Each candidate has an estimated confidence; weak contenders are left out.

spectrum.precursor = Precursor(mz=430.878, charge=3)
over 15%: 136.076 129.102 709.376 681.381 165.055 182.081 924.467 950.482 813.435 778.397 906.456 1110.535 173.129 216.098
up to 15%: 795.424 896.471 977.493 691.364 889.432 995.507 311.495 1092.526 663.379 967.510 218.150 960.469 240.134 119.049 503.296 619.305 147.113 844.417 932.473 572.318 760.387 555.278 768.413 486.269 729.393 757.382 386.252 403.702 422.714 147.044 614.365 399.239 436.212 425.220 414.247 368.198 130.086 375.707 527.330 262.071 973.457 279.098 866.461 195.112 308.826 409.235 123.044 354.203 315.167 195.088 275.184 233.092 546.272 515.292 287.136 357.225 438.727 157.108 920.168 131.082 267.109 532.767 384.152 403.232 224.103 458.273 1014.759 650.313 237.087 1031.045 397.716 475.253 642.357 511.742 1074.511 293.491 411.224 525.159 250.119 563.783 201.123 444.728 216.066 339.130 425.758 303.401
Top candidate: RTKEGHSQANY - 0.99
Chemical formula: C53H83N19O19
Calculated monoisotopic mass: 1289.6113 Da
Share of listed intensity explained: 43%
Bond coverage: 7 of 10
Species: Caenorhabditis elegans
Neutral mass: 1289.612 Da
Stretches of unproven order: R1-K3, S7-Q8
Peak assignments: 182.081 [y1] | 386.252 [b3] | 515.292 [b4] | 572.318 [b5] | 709.376 [b6] | 924.467 [b8] | 995.507 [b9] | 555.278 [b10^2] | 279.098 [y2-NH3] | 691.364 [b6-H2O] | 778.397 [b7-H2O] | 906.456 [b8-H2O] | 977.493 [b9-H2O] | 1092.526 [b10-NH3] | 546.272 [b10-H2O^2] | 681.381 [a6] | 896.471 [a8] | 967.510 [a9] | 287.136 [int. SQA] | 315.167 [int. KEG] | 136.076 [immonium Y]

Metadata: Sample organism: Caenorhabditis elegans. Protein cleavage by chymotrypsin.